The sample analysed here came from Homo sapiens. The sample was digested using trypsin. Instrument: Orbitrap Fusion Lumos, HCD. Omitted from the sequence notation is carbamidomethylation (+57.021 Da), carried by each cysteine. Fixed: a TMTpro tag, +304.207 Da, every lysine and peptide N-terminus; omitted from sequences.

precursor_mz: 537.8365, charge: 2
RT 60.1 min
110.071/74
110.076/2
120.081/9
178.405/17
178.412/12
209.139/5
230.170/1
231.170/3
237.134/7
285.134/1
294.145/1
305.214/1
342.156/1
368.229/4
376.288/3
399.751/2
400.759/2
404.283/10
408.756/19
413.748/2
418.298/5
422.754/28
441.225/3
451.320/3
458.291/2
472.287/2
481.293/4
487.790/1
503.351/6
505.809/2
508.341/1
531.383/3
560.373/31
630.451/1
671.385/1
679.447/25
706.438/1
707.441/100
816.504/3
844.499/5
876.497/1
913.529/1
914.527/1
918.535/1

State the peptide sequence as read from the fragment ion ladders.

The precursor at m/z 537.8365, charge 2+, has a neutral mass of 1073.658 Da.

Reading the y ions from the C-terminus, with water plus a proton (19.018) as the start:
y2 231.170: +212.152 = tentatively L/I + V, order unknown
y3 368.229: +137.059 = H
y? 671.385: +303.156 = tentatively F + R, or M(+15.99) + R, order unknown
Remainder from the last y ion to MH+: 403.28 = V with the terminal +304.21

b series, read from the N-terminus, starting from a proton (1.007):
b1 404.283: +403.276 = V with the terminal +304.21
b2 503.351: +99.068 = V
b3 560.373: +57.022 = G
b4 707.441: +147.068 = F
b5 844.499: +137.058 = H
Last b -> MH+ - H2O (whole peptide): 212.16 = tentatively L/I + V, order unknown

Sequence with mass gaps: VVGFH[212.152].

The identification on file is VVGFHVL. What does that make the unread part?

VL weighs 212.152, for the gap of 212.152.
Peptide mass: 1073.656 Da (calculated).

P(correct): 0.98
Fragment ions:
H immonium 110.071
F immonium 120.081
internal-HV-CO 209.139
y2 231.170
internal-HV 237.134
internal-FH 285.134
tag ion 305.214
internal-GFH 342.156
y3 368.229
a1 376.288
b1 404.283
b5-H2O²⁺ 413.748
b5²⁺ 422.754
internal-VGFH 441.225
b6²⁺ 472.287
b2 503.351
b3 560.373
y6 671.385
a4 679.447
b4 707.441
a5 816.504
b5 844.499